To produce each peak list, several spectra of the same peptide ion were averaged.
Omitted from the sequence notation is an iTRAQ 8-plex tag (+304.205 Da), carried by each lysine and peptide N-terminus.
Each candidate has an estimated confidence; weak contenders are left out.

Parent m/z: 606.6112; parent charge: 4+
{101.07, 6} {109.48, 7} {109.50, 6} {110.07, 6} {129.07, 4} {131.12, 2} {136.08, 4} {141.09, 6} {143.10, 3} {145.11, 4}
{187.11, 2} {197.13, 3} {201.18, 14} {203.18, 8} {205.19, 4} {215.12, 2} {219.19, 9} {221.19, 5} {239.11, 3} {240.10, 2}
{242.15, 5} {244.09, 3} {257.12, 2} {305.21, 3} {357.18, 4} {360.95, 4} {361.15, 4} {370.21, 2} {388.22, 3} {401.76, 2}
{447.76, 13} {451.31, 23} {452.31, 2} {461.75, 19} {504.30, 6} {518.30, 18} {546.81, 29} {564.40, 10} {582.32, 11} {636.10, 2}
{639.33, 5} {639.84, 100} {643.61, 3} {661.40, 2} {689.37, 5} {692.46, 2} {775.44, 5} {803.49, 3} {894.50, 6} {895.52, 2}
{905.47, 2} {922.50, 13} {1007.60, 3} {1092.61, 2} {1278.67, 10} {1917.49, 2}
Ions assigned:
451.31	y1 +K
564.40	y2 +L
692.46	y3 +Q
661.40	b3 +RAE
775.44	b5 +GG
388.22	b5++
922.50	b6 +F
461.75	b6++
518.30	b7++ +L
1092.61	b8 +G
546.81	b8++
582.32	b9++ +A
1278.67	b10 +D
639.84	b10++
689.37	b11++ +V
803.49	y4-NH3
905.47	b6-NH3
894.50	a6
129.07	internal-GA
242.15	internal-LQ
244.09	internal-EGG
257.12	internal-QQ
357.18	internal-LGAD
370.21	internal-LQQ
101.07	Q immonium
305.21	whole tag
452.31	y1 isotope
895.52	a6 isotope
Matches: {"RAEGGFLGADVILQQLK": 0.99}
Molecular formula: C95[13C]14H183N29[15N]2O30
Theoretical neutral mass: 2422.4158 Da
Bonds covered: 11 of 16
Protein match: Aminomethyltransferase, mitochondrial (GDCST, O65396)
Species: Arabidopsis thaliana
Order taken from the database: R1-E3, I12-Q14

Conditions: Origin (species): Arabidopsis thaliana. Ion dissociation was performed by HCD.